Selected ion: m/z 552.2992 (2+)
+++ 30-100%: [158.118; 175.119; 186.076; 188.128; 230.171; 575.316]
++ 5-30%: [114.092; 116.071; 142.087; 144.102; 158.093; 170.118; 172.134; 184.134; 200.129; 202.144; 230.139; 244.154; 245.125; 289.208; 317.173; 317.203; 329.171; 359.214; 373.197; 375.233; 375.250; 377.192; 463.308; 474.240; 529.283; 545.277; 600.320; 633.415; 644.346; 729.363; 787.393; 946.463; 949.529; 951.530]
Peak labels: y(1) +R = 175.119, y(3) +LS = 375.233, y(5) +AE = 575.316, y(7) +PD = 787.393, b(1) +[TMT6plex]-S = 317.203, b(3) +PD = 529.283, b(4) +A = 600.320, b(5) +E = 729.363, y(1)-NH3 = 158.093, y(2)-NH3 = 245.125, a(1) = 289.208, whole tag = 230.171
Shortlist:
1. [TMT6plex]-SPDAELSR: 0.95
PTMs: a TMT 6/10/11-plex tag on the N-terminus; Molecular formula: C43[13C]4H79N12[15N]O17; Monoisotopic mass: 1102.5821 Da; Precursor error: +1.5 ppm; Source protein: D-aspartate oxidase (Ddo, Q922Z0); Protein positions: 245-252; Species: Mus musculus; Observed mass: 1102.584 Da; Residues whose order the peaks leave open: P2-D3, L6-S7

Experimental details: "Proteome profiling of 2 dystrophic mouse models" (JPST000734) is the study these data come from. The sample analysed here came from Mus musculus. Sample conditions: strain: C57BL/6 background; material: tibialis anterior muscle; health: mixed: healthy and Duchenne muscular dystrophy models; multiplexed genotypes: wild type, mdx, mdx52 (3 mice each); fraction: IEF fraction 33. Protein cleavage by trypsin. Mass spectrometer Q Exactive, fragmentation HCD.